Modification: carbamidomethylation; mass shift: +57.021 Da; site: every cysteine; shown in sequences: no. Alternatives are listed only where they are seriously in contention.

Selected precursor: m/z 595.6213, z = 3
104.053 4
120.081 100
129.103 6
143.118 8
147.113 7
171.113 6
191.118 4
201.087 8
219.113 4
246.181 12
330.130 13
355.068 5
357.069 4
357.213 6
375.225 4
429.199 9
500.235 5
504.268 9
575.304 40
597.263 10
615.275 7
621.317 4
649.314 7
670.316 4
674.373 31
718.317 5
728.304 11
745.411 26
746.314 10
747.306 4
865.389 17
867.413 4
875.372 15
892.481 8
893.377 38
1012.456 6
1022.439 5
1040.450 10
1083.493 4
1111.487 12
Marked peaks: y1 +K 147.113, y2 +V 246.181, y3 +E 375.225, y4 +E 504.268, y5 +A 575.304, y6 +V 674.373, y7 +A 745.411, y8 +F 892.481, b5 615.275, b6 +M 746.314, b7 +F 893.377, b8 +F 1040.450, b9 +A 1111.487, y1-H2O 129.103, y3-H2O 357.213, b5-H2O 597.263, b6-H2O 728.304, b7-H2O 875.372, b8-H2O 1022.439, a6 718.317, a7 865.389, a8 1012.456, a9 1083.493, internal AV-CO 143.118, internal AV 171.113, internal FA-CO 191.118, internal AE 201.087, internal FA 219.113, internal AEE 330.130, internal VAEE 429.199, immonium M 104.053, immonium F 120.081
Interpretation: EDVRDMFFAVAEEVK, probability 0.99
Modifications: none | Formula: C79H121N19O26S | Matched intensity: 92% | Backbone bonds with an ion: 10 of 14 | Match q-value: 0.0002

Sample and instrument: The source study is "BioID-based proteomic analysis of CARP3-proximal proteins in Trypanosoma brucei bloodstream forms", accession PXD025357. Species of origin: Trypanosoma brucei. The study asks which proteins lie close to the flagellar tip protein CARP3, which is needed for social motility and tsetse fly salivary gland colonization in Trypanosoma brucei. Experimental condition: material: cells; time: bloodstream form. The sample was digested using trypsin. Acquisition instrument: Q Exactive. Processing: isotope clusters collapsed and converted to charge 1; other peaks left as measured.